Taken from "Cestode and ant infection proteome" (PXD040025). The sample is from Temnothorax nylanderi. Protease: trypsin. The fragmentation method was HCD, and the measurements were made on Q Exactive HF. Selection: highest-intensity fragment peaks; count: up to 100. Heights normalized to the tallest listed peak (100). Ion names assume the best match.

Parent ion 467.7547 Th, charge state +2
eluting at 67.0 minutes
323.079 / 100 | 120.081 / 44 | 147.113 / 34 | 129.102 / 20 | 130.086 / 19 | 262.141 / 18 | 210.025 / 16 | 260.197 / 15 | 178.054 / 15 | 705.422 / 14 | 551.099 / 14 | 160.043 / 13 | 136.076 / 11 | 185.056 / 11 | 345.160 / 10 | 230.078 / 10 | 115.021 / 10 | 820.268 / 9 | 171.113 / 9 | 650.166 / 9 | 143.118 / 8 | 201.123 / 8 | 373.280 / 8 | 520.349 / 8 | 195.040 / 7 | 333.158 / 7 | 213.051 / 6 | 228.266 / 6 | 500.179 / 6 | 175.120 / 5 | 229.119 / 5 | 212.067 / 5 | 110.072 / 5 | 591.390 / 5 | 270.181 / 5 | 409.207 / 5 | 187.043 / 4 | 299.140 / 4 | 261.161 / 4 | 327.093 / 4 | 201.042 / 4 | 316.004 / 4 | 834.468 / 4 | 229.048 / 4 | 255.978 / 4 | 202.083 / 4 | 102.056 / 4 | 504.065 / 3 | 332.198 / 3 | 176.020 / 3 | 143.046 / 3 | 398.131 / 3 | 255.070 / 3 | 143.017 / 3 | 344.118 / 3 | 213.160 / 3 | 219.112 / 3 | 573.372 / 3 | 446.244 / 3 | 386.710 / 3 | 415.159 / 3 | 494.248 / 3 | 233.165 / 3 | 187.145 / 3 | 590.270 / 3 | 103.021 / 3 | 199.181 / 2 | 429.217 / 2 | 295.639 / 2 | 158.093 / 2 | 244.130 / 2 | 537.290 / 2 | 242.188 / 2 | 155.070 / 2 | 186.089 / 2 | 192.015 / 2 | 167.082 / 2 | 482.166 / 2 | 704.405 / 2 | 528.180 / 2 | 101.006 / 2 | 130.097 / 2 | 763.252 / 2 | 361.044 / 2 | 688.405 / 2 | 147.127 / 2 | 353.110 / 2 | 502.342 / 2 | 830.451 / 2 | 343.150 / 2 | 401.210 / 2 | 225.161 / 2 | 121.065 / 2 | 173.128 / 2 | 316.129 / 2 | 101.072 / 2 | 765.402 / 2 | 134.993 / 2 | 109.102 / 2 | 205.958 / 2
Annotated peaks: 147.113 is y1 | 260.197 is y2 | 373.280 is y3 | 520.349 is y4 | 591.390 is y5 | 705.422 is y6 | 230.078 is b2 | 344.118 is b3 | 415.159 is b4 | 129.102 is y1-H2O | 130.086 is y1-NH3 | 242.188 is y2-H2O | 502.342 is y4-H2O | 688.405 is y6-NH3 | 212.067 is b2-H2O | 213.051 is b2-NH3 | 327.093 is b3-NH3 | 398.131 is b4-NH3 | 202.083 is a2 | 316.129 is a3 | 332.198 is internal-AFL | 333.158 is internal-NAF | 120.081 is imm(F)
Top candidate: DNNAFLLK [near certain]
Formula: C42H67N11O13
Calculated monoisotopic mass: 933.4920 Da
Share of listed intensity explained: 33%
From protein: Carboxylic ester hydrolase (DBV15_00977, A0A4S2JE34)
Residues: 537-544
Neutral mass: 933.495 Da
Residues whose order the peaks leave open: D1-N2